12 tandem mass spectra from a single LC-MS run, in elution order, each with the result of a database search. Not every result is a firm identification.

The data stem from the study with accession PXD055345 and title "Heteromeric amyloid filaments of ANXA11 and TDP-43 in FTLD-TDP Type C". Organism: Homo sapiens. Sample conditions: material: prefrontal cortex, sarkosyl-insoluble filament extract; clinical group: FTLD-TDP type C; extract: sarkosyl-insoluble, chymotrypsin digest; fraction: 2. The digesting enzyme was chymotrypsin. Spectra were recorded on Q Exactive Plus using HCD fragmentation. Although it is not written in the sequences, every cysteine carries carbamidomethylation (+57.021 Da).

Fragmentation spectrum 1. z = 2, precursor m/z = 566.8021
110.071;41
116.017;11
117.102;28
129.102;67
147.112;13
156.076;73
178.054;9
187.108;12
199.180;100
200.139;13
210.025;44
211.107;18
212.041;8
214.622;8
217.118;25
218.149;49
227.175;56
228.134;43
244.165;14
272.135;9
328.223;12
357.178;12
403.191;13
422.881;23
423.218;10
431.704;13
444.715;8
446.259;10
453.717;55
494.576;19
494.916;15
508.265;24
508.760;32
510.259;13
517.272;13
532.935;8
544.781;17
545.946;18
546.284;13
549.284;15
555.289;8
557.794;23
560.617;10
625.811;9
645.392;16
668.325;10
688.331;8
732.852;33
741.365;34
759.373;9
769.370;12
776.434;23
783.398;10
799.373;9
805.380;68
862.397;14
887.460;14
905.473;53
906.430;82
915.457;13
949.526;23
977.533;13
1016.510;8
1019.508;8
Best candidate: VQEMAKLDAK
Posterior probability: 0.99
Precursor mass error: -5.4 ppm
Protein: Core histone macro-H2A.2 (MACROH2A2, Q9P0M6)
Marked peaks:
m/z 129.102: y1-18
m/z 147.112: y1
m/z 200.139: a2
m/z 211.107: b2-17
m/z 218.149: y2
m/z 228.134: b2
m/z 357.178: b3
m/z 446.259: y4
m/z 508.265: y9-18^2
m/z 508.760: y9-17^2
m/z 517.272: y9^2
m/z 557.794: parent-18^2
m/z 645.392: y6
m/z 776.434: y7
m/z 783.398: b7-17
m/z 887.460: y8-18
m/z 905.473: y8
m/z 915.457: b8
m/z 1016.510: y9-17

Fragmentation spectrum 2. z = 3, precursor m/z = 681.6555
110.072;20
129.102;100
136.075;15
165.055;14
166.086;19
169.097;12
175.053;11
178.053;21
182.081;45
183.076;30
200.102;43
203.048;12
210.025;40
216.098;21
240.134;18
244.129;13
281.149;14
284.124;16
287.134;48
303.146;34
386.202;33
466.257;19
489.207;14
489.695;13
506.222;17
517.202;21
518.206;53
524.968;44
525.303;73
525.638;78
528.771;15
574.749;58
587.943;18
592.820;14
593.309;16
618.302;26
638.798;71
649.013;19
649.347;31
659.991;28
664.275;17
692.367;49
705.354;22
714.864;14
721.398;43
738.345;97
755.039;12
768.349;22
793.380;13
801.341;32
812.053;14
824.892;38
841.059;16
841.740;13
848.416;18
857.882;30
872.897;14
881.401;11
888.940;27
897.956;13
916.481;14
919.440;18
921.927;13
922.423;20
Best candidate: no confident match

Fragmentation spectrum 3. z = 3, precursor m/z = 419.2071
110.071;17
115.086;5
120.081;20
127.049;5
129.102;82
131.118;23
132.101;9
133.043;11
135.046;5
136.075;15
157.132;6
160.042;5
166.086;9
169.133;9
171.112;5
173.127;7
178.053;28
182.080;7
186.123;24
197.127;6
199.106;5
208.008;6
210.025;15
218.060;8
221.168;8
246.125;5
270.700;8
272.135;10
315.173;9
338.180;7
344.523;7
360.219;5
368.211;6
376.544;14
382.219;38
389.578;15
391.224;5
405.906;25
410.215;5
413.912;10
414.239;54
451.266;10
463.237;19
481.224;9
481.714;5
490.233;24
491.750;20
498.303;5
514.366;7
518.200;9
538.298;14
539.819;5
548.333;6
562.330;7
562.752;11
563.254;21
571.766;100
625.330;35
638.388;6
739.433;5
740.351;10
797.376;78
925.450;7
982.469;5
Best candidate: LCGKGDSSIRY
Posterior probability: 0.99
Precursor mass error: -2.5 ppm
Marked peaks:
m/z 133.043: imm C(cam)
m/z 136.075: imm Y
m/z 182.080: y1
m/z 246.125: a2
m/z 338.180: y2
m/z 451.266: y3
m/z 463.237: y8^2
m/z 491.750: y9^2
m/z 538.298: y4
m/z 562.752: y10-18^2
m/z 563.254: y10-17^2
m/z 571.766: y10^2
m/z 625.330: y5
m/z 740.351: y6
m/z 797.376: y7

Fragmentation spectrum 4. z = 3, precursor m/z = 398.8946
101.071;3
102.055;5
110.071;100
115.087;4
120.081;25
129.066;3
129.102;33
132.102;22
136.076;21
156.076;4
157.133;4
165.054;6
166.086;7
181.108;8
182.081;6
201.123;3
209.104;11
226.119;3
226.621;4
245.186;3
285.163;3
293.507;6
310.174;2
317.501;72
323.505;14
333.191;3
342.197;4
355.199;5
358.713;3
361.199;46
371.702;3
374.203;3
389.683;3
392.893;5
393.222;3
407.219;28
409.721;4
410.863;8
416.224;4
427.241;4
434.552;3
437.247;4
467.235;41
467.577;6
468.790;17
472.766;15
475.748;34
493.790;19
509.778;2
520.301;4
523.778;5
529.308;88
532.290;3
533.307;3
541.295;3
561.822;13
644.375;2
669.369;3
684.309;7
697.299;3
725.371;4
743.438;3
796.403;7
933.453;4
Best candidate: HASRVGRADIL
Posterior probability: 0.95
Precursor mass error: -0.8 ppm
Protein: Ankyrin repeat and SOCS box protein 1 (ASB1, Q9Y576)
Marked peaks:
m/z 110.071: imm H
m/z 132.102: y1
m/z 181.108: a2
m/z 209.104: b2
m/z 226.621: b4^2
m/z 245.186: y2
m/z 374.203: b7-17^2
m/z 392.893: parent-18^3
m/z 393.222: parent-17^3
m/z 409.721: b8-17^2
m/z 467.235: b9-17^2
m/z 475.748: b9^2
m/z 493.790: y9^2
m/z 520.301: y10-18^2
m/z 523.778: b10-17^2
m/z 529.308: y10^2
m/z 532.290: b10^2
m/z 644.375: y6
m/z 743.438: y7

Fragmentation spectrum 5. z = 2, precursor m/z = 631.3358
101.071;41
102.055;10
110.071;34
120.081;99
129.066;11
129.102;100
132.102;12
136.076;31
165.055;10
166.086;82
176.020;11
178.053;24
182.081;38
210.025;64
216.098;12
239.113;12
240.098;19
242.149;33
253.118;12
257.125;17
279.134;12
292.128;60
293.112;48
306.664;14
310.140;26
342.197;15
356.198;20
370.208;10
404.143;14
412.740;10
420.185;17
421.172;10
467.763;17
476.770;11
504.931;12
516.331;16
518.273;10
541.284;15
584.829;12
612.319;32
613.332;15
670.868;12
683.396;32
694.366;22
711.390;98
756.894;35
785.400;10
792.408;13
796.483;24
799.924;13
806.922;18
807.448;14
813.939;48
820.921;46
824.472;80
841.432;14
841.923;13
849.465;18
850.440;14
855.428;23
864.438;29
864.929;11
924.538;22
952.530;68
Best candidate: QGRAQAVLQQY
Posterior probability: 0.95
Precursor mass error: -0.3 ppm
Protein: Vacuolar protein sorting-associated protein 51 homolog (VPS51, Q9UID3)
Marked peaks:
m/z 101.071: a1
m/z 136.076: imm Y
m/z 182.081: y1
m/z 292.128: y2-18
m/z 293.112: y2-17
m/z 306.664: b6^2
m/z 310.140: y2
m/z 356.198: b7^2
m/z 370.208: LQQ internal
m/z 412.740: b8^2
m/z 420.185: y3-18
m/z 421.172: y3-17
m/z 467.763: b9-18^2
m/z 476.770: b9^2
m/z 541.284: b5
m/z 612.319: b6
m/z 683.396: a7
m/z 694.366: b7-17
m/z 711.390: b7
m/z 796.483: a8
m/z 807.448: b8-17
m/z 824.472: b8
m/z 924.538: a9
m/z 952.530: b9

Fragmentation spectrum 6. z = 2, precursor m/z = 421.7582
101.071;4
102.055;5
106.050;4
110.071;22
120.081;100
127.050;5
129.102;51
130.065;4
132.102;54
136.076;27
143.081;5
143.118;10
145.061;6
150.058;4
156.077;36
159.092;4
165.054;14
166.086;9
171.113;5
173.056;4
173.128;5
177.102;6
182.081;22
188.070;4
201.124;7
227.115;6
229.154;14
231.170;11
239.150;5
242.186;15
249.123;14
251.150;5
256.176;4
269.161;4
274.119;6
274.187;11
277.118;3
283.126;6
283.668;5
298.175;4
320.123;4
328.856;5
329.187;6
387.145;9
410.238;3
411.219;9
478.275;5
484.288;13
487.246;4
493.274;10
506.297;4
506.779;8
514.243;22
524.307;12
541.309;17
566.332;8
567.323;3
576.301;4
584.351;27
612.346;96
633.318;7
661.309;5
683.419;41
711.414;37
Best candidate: RVLDGAVL
Posterior probability: 0.80
Alternative assignments: VRIDGAVI - 0.05
Marked peaks for the first candidate:
m/z 132.102: y1
m/z 231.170: y2
m/z 239.150: b2-17
m/z 256.176: b2
m/z 484.288: b4
m/z 541.309: b5
m/z 584.351: a6
m/z 612.346: b6
m/z 683.419: a7
m/z 711.414: b7

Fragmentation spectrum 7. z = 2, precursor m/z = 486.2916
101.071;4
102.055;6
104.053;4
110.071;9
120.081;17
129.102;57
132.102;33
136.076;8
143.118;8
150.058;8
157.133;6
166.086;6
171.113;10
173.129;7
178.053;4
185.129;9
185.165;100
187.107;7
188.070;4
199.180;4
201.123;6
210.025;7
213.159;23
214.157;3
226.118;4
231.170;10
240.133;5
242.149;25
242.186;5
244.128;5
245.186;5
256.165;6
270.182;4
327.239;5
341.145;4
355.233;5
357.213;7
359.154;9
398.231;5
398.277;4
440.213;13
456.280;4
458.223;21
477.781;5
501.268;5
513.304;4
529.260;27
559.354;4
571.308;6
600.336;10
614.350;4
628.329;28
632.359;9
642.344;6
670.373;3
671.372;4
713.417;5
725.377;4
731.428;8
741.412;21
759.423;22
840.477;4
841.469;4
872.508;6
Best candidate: VIDDKVAVL
Posterior probability: 0.90
Precursor mass error: -1.3 ppm
Protein: SH3 and multiple ankyrin repeat domains protein 3 (SHANK3, Q9BYB0)
Marked peaks:
m/z 132.102: y1
m/z 185.165: a2
m/z 213.159: b2
m/z 231.170: y2
m/z 270.182: VAV internal
m/z 359.154: DDK internal
m/z 398.277: KVAV internal
m/z 458.223: DDKV internal
m/z 477.781: parent-17^2
m/z 571.308: b5
m/z 670.373: b6
m/z 713.417: a7
m/z 741.412: b7
m/z 759.423: y7
m/z 840.477: b8
m/z 872.508: y8

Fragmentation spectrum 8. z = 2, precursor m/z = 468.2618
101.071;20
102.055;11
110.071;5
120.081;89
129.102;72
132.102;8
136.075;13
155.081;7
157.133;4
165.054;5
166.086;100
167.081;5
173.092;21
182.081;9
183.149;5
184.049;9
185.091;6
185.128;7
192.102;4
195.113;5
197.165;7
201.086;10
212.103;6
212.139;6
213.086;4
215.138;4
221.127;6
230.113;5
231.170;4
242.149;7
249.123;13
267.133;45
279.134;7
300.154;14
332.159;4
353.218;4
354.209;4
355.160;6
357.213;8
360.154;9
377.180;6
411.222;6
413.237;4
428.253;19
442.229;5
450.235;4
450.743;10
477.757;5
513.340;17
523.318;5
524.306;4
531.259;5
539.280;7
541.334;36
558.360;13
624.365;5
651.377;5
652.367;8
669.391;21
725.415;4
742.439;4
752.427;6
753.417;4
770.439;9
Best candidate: KLDALQTF
Posterior probability: 0.95
Precursor mass error: -3.6 ppm
Protein: Calcium-dependent secretion activator 1 (CADPS, Q9ULU8)
Marked peaks:
m/z 101.071: imm Q
m/z 120.081: imm F
m/z 157.133: AL-28 internal
m/z 166.086: y1
m/z 185.128: AL internal
m/z 212.103: QT-18 internal
m/z 230.113: QT internal
m/z 242.149: LQ internal
m/z 249.123: y2-18
m/z 267.133: y2
m/z 300.154: LDA internal
m/z 357.213: b3
m/z 377.180: y3-18
m/z 411.222: b4-17
m/z 413.237: LDAL internal
m/z 428.253: b4
m/z 513.340: a5
m/z 523.318: b5-18
m/z 524.306: b5-17
m/z 541.334: b5
m/z 651.377: b6-18
m/z 652.367: b6-17
m/z 669.391: b6
m/z 742.439: a7
m/z 752.427: b7-18
m/z 753.417: b7-17
m/z 770.439: b7

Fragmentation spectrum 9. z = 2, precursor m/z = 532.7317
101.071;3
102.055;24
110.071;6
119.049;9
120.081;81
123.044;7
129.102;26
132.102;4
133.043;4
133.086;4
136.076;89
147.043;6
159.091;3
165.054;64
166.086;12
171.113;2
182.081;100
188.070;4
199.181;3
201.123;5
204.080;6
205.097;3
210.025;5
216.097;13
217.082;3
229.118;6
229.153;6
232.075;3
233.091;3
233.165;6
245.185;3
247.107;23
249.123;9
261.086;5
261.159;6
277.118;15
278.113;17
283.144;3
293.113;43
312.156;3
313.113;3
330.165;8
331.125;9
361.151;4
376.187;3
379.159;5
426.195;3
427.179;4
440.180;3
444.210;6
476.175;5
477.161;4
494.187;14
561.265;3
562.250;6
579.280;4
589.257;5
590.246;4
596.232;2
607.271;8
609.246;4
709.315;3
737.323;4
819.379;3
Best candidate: YNTDLFEY
Posterior probability: 0.90
Precursor mass error: -0.9 ppm
Protein: Synaptic vesicle glycoprotein 2A (SV2A, Q7L0J3)
Marked peaks:
m/z 102.055: imm E
m/z 120.081: imm F
m/z 136.076: imm Y
m/z 182.081: y1
m/z 201.123: DL-28 internal
m/z 216.097: NT internal
m/z 217.082: TD internal
m/z 229.118: DL internal
m/z 233.165: LF-28 internal
m/z 249.123: FE-28 internal
m/z 261.086: b2-17
m/z 261.159: LF internal
m/z 277.118: FE internal
m/z 278.113: b2
m/z 293.113: y2-18
m/z 312.156: TDL-18 internal
m/z 313.113: NTD-18 internal
m/z 330.165: TDL internal
m/z 331.125: NTD internal
m/z 361.151: b3-18
m/z 376.187: DLF internal
m/z 379.159: b3
m/z 440.180: y3-18
m/z 444.210: NTDL internal
m/z 476.175: b4-18
m/z 477.161: b4-17
m/z 494.187: b4
m/z 579.280: a5
m/z 589.257: b5-18
m/z 590.246: b5-17
m/z 607.271: b5

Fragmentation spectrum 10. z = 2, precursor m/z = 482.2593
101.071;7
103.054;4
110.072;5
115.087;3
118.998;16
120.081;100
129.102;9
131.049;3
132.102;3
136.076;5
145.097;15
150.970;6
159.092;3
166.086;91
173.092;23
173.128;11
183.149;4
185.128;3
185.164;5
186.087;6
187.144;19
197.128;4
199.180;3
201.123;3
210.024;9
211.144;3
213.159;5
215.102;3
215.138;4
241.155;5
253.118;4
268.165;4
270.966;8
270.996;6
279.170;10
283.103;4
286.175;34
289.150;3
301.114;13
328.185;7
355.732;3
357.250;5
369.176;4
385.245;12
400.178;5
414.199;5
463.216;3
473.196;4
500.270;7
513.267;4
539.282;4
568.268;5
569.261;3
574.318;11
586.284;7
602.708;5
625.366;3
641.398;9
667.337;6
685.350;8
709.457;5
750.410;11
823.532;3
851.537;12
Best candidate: TALVDGQIF
Posterior probability: 0.98
Precursor mass error: -3.4 ppm
Marked peaks:
m/z 101.071: imm Q
m/z 120.081: imm F
m/z 145.097: a2
m/z 166.086: y1
m/z 173.092: b2
m/z 185.128: AL internal
m/z 185.164: LV-28 internal
m/z 186.087: GQ internal
m/z 213.159: LV internal
m/z 215.102: VD internal
m/z 268.165: b3-18
m/z 279.170: y2
m/z 286.175: b3
m/z 301.114: DGQ internal
m/z 328.185: LVD internal
m/z 357.250: a4
m/z 385.245: b4
m/z 414.199: DGQI internal
m/z 500.270: b5
m/z 539.282: b6-18
m/z 667.337: b7-18
m/z 685.350: b7

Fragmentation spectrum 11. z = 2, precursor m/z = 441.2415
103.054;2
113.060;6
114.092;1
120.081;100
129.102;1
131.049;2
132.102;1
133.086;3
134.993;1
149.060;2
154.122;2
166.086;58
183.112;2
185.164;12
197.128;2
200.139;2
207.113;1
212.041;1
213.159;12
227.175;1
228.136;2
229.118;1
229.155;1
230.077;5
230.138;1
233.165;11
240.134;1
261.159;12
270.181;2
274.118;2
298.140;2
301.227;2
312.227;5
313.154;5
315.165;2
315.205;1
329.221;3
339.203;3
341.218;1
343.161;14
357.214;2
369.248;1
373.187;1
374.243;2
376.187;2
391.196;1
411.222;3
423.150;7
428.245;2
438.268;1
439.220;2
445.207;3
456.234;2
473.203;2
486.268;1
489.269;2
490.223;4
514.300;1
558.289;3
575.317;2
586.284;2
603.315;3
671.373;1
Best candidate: LFIDNIF
Posterior probability: 0.75
Marked peaks:
m/z 120.081: imm F
m/z 166.086: y1
m/z 200.139: NI-28 internal
m/z 228.136: NI internal
m/z 229.118: ID internal
m/z 230.077: DN internal
m/z 233.165: a2
m/z 261.159: b2
m/z 343.161: IDN internal
m/z 374.243: b3
m/z 376.187: y3-17
m/z 489.269: b4
m/z 575.317: a5
m/z 586.284: b5-17
m/z 603.315: b5

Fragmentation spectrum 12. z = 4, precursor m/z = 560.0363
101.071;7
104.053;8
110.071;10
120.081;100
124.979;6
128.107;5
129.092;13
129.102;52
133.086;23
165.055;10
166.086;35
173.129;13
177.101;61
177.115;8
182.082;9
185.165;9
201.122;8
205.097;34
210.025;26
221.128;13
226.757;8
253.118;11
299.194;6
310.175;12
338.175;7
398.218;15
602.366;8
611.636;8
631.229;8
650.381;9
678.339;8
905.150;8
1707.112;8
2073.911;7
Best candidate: unidentified